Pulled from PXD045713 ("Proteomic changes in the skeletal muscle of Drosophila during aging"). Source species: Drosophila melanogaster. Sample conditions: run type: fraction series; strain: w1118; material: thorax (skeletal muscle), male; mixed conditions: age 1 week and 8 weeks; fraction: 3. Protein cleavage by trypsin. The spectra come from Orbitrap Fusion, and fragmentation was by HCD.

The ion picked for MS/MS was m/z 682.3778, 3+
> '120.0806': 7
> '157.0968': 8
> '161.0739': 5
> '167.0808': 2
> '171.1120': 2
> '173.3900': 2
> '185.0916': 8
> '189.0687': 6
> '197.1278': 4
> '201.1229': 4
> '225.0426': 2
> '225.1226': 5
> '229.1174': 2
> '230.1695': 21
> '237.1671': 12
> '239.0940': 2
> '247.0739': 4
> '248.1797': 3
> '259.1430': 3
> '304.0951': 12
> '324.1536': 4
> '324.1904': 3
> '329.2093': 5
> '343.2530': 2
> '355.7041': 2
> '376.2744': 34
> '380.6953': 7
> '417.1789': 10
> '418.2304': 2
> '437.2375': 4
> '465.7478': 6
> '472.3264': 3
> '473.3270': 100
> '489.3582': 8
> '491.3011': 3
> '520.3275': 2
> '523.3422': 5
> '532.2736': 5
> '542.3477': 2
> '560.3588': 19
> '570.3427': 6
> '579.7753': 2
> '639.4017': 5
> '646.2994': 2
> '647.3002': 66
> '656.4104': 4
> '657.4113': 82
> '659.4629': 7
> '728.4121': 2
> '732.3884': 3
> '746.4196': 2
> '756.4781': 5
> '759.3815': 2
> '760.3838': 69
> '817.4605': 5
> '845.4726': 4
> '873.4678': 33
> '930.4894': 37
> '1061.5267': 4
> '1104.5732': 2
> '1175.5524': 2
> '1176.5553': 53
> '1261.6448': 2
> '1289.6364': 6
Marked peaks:
| m/z | ion |
|---|---|
| 376.2744 | y1 |
| 473.3270 | y2 |
| 237.1671 | y2^2+ |
| 560.3588 | y3 |
| 657.4113 | y4 |
| 329.2093 | y4^2+ |
| 756.4781 | y5 |
| 418.2304 | b2 |
| 532.2736 | b3 |
| 647.3002 | b4 |
| 760.3838 | b5 |
| 873.4678 | b6 |
| 930.4894 | b7 |
| 1061.5267 | b8 |
| 1176.5553 | b9 |
| 1289.6364 | b10 |
| 542.3477 | y3-18 |
| 639.4017 | y4-18 |
| 732.3884 | a5 |
| 845.4726 | a6 |
| 1261.6448 | a10 |
| 157.0968 | PS-28 internal |
| 161.0739 | GM-28 internal |
| 167.0808 | PS-18 internal |
| 171.1120 | LG internal |
| 185.0916 | PS internal |
| 189.0687 | GM internal |
| 197.1278 | VP internal |
| 201.1229 | DL-28 internal |
| 229.1174 | DL internal |
| 247.0739 | MD internal |
| 304.0951 | GMD internal |
| 417.1789 | LGMD internal |
| 230.1695 | cleaved tag |
Putative IDs:
1) [TMT6plex]-GMNDLLGMDLVPSPK[TMT6plex] | 0.99
PTMs: a TMT 6/10/11-plex tag on the N-terminus and a TMT 6/10/11-plex tag on K15
Chemical formula: C84[13C]8H155N19[15N]2O26S2
Mass error: +0.6 ppm
Intensity explained: 86%
Bond coverage: 13 of 14
Source protein: Cytochrome c oxidase subunit 5A, mitochondrial (COX5A, Q94514)
Position in protein: 61-75
Protein's organism: Drosophila melanogaster
Stretches of unproven order: G1-M2